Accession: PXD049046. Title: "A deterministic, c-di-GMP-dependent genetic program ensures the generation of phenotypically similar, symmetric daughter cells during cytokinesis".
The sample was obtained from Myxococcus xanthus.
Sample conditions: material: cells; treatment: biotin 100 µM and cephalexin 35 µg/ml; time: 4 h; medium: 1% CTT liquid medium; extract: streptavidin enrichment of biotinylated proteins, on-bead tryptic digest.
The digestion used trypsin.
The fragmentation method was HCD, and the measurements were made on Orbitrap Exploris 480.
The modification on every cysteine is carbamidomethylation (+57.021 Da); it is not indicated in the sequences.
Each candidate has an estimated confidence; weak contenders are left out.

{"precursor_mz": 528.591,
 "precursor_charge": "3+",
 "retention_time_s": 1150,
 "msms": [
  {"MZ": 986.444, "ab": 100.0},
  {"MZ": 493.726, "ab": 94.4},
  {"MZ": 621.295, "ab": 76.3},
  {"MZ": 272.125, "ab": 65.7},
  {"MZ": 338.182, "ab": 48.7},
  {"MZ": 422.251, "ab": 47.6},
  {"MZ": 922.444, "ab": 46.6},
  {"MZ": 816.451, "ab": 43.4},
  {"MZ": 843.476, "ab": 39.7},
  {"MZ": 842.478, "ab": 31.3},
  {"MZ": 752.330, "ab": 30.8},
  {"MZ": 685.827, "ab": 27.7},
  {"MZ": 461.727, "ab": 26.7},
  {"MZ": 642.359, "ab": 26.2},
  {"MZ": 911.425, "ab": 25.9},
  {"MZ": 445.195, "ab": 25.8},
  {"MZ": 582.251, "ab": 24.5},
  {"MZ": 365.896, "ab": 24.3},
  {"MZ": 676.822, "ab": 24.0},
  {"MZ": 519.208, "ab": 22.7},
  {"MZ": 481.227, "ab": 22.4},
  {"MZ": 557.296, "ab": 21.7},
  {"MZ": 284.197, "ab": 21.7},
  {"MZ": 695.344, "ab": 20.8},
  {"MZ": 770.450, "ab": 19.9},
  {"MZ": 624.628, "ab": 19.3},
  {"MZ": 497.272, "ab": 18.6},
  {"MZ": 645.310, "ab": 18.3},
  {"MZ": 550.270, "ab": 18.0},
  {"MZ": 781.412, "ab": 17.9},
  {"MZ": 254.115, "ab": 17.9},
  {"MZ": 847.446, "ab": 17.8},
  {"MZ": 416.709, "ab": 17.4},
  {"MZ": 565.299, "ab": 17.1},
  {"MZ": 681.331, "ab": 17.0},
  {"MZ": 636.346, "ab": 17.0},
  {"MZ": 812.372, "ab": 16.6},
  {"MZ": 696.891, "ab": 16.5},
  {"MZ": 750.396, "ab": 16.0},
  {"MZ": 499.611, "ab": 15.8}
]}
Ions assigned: 621.295 y5; 752.330 y6 +M; 445.195 y7^2 +H; 986.444 y8 +P; 493.726 y8^2; 550.270 y9^2 +L; 685.827 y12^2 +EAA; 557.296 y5-CH4SO; 922.444 y8-CH4SO; 461.727 y8-CH4SO^2; 676.822 y12-H2O^2; 254.115 internal EAA-H2O; 272.125 internal EAA
Top candidate: NVEAALPHMPTM[+15.9949]EK (confidence 85%); else NVEAALPHM[+15.9949]PTMEK (confidence 5%)
Modified residues: oxidation on M12 | Monoisotopic mass: 1582.7483 Da | Bonds covered: 6 of 13 | Source protein: Acetyl-coenzyme A synthetase (acs, A0A7Y4MQA1) | Location: 216-229 | Order not fixed by the main ion series: N1-V2, E3-A5, P10-K14